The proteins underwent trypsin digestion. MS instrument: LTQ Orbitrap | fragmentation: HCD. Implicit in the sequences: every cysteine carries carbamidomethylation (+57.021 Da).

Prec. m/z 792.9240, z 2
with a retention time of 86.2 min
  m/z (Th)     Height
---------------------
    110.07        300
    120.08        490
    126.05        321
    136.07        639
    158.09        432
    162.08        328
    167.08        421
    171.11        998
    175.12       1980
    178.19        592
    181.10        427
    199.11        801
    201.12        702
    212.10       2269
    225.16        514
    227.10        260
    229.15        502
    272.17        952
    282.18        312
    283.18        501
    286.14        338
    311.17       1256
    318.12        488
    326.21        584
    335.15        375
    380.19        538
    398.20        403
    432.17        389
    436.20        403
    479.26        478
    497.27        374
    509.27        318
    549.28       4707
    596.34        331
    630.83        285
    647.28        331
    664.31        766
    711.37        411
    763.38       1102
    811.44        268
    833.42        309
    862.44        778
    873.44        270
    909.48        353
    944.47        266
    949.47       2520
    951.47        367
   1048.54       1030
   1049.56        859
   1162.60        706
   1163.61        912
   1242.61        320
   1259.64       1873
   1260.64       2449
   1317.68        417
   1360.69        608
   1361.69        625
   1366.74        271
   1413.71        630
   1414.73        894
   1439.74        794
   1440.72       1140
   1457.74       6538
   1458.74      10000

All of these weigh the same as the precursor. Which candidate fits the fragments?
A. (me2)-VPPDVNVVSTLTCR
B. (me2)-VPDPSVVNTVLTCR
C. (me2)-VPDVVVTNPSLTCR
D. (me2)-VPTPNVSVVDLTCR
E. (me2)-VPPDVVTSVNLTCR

The answer is D.

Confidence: 0.90
Fragment assignments: 175.12 y1, 335.15 y2, 436.20 y3, 549.28 y4, 664.31 y5, 763.38 y6, 862.44 y7, 949.47 y8, 1048.54 y9, 1259.64 y11, 1360.69 y12, 1457.74 y13, 225.16 b2, 326.21 b3, 158.09 y1-NH3, 318.12 y2-NH3, 647.28 y5-NH3, 1242.61 y11-NH3, 1439.74 y13-H2O, 1440.72 y13-NH3, 171.11 internal PT-CO, 181.10 internal PT-H2O, 199.11 internal PT, 212.10 internal PN, 311.17 internal PNV, 398.20 internal PNVS, 497.27 internal PNVSV, 509.27 internal PTPNV, 596.34 internal PNVSVV, 1260.64 y11 iso1, 1361.69 y12 iso1, 1458.74 y13 iso1